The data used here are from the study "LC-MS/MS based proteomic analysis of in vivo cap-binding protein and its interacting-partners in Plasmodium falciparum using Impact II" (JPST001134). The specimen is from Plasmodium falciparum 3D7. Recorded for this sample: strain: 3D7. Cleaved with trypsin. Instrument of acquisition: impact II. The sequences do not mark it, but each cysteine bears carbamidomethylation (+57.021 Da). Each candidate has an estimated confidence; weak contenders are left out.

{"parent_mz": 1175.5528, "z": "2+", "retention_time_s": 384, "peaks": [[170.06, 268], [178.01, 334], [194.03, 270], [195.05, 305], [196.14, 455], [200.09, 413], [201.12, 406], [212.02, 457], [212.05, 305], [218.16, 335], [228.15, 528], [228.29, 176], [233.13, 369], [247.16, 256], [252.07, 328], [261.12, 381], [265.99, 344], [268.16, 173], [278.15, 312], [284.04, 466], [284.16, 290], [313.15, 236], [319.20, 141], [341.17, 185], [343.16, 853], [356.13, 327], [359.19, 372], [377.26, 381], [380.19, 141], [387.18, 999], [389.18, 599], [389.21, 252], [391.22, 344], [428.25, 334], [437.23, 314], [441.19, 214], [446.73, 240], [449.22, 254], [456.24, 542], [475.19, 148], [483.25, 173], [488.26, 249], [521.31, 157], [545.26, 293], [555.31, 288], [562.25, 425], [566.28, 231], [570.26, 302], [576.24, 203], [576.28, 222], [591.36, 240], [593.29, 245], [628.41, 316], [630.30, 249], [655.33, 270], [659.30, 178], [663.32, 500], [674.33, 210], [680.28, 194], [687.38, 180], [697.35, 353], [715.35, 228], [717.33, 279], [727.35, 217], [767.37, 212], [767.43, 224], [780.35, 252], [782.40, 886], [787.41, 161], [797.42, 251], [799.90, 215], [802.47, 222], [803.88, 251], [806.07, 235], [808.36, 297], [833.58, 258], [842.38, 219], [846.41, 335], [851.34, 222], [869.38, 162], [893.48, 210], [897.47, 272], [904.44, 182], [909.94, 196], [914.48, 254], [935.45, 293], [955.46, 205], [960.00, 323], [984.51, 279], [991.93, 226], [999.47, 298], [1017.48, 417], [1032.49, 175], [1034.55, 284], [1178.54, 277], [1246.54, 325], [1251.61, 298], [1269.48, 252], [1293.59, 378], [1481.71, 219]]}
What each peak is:
- 201.12: a2
- 343.16: b3
- 428.25: a4
- 456.24: b4
- 570.26: b5-17
- 663.32: y5
- 1017.48: y8-17
- 1293.59: y11
First choice: IDNLMVEELDGSKNEWGWSK, very likely
Modified residues: none
Elemental formula: C103H156N26O35S
Monoisotopic mass: 2349.0947 Da
Error: -1.6 ppm
Share of listed intensity explained: 12%
Bonds covered: 4 of 19
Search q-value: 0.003